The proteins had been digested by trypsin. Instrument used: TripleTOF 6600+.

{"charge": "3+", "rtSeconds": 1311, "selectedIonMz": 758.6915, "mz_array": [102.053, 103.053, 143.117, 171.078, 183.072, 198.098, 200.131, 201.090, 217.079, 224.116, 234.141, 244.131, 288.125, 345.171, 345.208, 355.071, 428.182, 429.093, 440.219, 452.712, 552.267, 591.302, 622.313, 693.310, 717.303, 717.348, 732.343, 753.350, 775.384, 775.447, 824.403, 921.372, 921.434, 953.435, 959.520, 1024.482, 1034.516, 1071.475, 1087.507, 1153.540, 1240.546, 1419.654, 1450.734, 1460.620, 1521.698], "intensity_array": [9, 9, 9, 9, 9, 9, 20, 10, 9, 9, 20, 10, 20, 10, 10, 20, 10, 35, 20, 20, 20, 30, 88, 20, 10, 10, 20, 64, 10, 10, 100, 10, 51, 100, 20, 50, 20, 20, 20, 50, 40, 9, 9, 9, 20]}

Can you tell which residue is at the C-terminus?
K = lysine.

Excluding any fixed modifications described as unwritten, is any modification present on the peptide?
No modification to report.

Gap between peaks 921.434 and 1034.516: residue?
Spacing 113.082 -> leucine or isoleucine (L/I), residue mass 113.084.

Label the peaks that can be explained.
953.44: y9, 824.40: y8, 622.31: y6, 753.35: y7, 921.43: b8, 1024.48: y10, 1153.54: y11, 1240.55: y12, 591.30: b5, 234.14: y2, 452.71: b8-NH3++, 552.27: b10-H2O++, 732.34: y14-H2O++, 1034.52: b9, 1521.70: b14, 102.05: Imm-E, 217.08: SE internal

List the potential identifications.
LAKDYDSQLSEAEAMPFGSSK
Assignment confidence: confident
Other possibilities: nothing close

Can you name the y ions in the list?
y2, y6, y7, y8, y9, y10, y11 and y12.

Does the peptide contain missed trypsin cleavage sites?
1: after K3.

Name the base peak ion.
Ion y9 is the peak at m/z 953.435: the last 9 residues (EAMPFGSSK), charge 1+.